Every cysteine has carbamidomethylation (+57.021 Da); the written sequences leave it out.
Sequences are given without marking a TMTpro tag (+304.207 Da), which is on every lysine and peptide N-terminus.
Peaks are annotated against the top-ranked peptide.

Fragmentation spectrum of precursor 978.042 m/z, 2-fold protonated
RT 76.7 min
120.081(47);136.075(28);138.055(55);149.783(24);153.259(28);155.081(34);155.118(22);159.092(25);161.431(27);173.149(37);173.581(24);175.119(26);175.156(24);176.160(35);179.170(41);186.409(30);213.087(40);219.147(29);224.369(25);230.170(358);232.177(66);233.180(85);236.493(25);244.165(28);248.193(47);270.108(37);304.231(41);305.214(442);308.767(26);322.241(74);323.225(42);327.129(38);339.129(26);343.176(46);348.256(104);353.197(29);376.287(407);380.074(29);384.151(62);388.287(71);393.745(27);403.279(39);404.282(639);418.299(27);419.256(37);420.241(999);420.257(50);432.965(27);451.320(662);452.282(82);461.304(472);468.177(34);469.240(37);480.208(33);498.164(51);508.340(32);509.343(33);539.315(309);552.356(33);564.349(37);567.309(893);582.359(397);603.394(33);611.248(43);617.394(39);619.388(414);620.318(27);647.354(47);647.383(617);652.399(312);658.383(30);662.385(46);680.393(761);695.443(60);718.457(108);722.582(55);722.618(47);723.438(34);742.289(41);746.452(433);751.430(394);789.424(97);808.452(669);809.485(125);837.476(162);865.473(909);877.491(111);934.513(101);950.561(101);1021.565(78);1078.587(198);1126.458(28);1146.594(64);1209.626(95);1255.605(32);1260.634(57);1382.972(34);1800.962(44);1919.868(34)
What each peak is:
| m/z | ion |
|---|---|
| 451.320 | y1 +K |
| 582.359 | y2 +M |
| 695.443 | y3 +I |
| 809.485 | y4 +N |
| 1021.565 | y6 +PD |
| 1078.587 | y7 +G |
| 1209.626 | y8 +M |
| 404.282 | b1 +V |
| 461.304 | b2 +G |
| 647.383 | b3 +W |
| 746.452 | b4 +V |
| 877.491 | b5 +M |
| 934.513 | b6 +G |
| 1146.594 | b8 +PD |
| 1260.634 | b9 +N |
| 564.349 | y2-H2O |
| 376.287 | a1 |
| 619.388 | a3 |
| 718.457 | a4 |
| 270.108 | int. GPD |
| 327.129 | int. PDN |
| 343.176 | int. GWV |
| 384.151 | int. GPDN |
| 159.092 | immonium W |
| 305.214 | intact tag |
Sequence: VGWVMGPDNIMK (prob. 99%)
Molecular formula: C76[13C]14H145N17[15N]4O22S2 | Calculated mass: 1954.0666 Da | Cleavages seen: 10 of 11 | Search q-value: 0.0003 | Source protein: Kynurenine--oxoglutarate transaminase 1 (Kyat1, Q08415) | Protein's organism: Rattus norvegicus

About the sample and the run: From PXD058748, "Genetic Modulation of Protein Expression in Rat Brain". The material is from Rattus norvegicus. Conditions of this sample: material: whole brain. The enzyme used for digestion was trypsin. Mass spectrometer: Orbitrap Fusion. Fragmentation method: HCD.